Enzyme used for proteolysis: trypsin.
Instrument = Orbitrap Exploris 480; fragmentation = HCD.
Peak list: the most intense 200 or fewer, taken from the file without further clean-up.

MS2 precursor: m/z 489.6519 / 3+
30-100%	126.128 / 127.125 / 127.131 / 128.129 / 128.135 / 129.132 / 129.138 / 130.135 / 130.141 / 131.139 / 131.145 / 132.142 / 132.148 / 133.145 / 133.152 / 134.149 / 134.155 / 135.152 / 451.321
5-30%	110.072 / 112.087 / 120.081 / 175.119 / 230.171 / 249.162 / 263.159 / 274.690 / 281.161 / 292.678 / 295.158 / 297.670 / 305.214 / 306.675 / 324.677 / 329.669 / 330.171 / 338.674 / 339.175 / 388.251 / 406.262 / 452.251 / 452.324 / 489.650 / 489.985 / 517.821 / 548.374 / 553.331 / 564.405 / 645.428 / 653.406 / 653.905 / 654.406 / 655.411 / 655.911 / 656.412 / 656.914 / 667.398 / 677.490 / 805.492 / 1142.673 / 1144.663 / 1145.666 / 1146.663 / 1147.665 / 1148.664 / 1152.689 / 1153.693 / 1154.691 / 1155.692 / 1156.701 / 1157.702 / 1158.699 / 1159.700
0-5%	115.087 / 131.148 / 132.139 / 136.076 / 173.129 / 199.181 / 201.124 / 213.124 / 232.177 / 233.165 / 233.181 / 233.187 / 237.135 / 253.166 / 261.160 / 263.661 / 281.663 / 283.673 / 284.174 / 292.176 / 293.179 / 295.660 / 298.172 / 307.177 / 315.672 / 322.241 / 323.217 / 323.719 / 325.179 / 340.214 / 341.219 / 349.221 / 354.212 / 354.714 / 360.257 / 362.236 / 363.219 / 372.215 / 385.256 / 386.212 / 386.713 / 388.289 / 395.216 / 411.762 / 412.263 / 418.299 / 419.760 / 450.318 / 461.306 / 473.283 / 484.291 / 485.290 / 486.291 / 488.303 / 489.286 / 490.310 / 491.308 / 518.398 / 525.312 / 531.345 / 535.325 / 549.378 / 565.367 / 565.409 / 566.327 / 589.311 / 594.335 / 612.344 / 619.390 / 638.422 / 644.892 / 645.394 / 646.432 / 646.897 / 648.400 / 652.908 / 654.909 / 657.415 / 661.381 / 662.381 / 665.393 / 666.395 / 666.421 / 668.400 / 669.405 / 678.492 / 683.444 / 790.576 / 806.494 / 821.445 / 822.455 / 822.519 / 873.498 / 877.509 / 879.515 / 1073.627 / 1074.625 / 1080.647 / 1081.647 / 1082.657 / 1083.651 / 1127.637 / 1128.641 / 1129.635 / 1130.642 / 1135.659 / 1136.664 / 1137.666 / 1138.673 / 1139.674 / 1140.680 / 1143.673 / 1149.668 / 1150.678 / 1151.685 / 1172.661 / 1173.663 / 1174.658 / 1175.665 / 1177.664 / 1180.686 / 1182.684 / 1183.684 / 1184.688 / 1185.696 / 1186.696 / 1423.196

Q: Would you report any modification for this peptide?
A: Yes (a TMTpro tag on the N-terminus and a TMTpro tag on K7).

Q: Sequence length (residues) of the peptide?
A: A total of 7 residues.

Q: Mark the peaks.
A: 451.32 [y_1 +K[TMTpro]] | 548.37 [y_2 +P] | 274.69 [y_2 2+] | 645.43 [y_3 +P] | 323.22 [y_3 2+] | 531.35 [y_6 2+ +FLR] | 406.26 [b_1 +[TMTpro]-T] | 553.33 [b_2 +F] | 666.42 [b_3 +L] | 822.52 [b_4 +R] | 411.76 [b_4 2+] | 535.33 [b_2-H2O] | 648.40 [b_3-H2O] | 805.49 [b_4-NH3] | 638.42 [a_3] | 489.65 [parent 3+] | 112.09 [R-NH3 immonium] | 120.08 [F immonium] | 305.21 [whole tag] | 126.13 [tag reporter] | 127.13 [tag reporter] | 127.13 [tag reporter] | 128.13 [tag reporter] | 128.14 [tag reporter] | 129.13 [tag reporter] | 129.14 [tag reporter] | 130.14 [tag reporter] | 130.14 [tag reporter] | 131.14 [tag reporter] | 131.15 [tag reporter] | 131.15 [tag reporter] | 132.14 [tag reporter] | 132.14 [tag reporter] | 132.15 [tag reporter] | 133.15 [tag reporter] | 133.15 [tag reporter] | 134.15 [tag reporter] | 134.16 [tag reporter] | 135.15 [tag reporter] | 323.72 [y_3 2+ M+1] | 412.26 [b_4 2+ M+1] | 452.32 [y_1 M+1] | 489.99 [parent 3+ M+1] | 549.38 [y_2 M+1] | 646.43 [y_3 M+1] | 806.49 [b_4-NH3 M+1]

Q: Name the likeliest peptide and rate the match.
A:
1. [TMTpro]-TFLRPPK[TMTpro] | 99%

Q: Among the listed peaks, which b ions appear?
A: b1, b2, b3 and b4.

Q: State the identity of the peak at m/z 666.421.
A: Peak m/z 666.421 -> b_3: the first 3 residues (TFL), charge 1+.

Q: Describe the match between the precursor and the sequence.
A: By calculation the m/z is 489.6495, which means an error of +4.9 ppm.